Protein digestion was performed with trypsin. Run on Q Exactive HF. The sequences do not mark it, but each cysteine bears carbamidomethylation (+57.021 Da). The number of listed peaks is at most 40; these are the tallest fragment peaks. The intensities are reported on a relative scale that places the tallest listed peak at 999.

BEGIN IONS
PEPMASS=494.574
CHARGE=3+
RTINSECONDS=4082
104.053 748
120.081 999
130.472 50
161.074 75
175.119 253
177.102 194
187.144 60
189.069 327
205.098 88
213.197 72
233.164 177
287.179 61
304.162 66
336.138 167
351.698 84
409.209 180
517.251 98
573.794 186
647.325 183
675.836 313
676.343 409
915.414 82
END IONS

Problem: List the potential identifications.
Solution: MGFLTDDELRER (99%)

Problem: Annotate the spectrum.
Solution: 175.119 is y1, 304.162 is y2, 287.179 is y4^2, 351.698 is y5^2, 409.209 is y6^2, 517.251 is y8^2, 573.794 is y9^2, 647.325 is y10^2, 675.836 is y11^2, 189.069 is b2, 336.138 is b3, 915.414 is y7-NH3, 161.074 is a2, 177.102 is internal GF-CO, 205.098 is internal GF, 104.053 is M immonium, 120.081 is F immonium, 676.343 is y11^2+i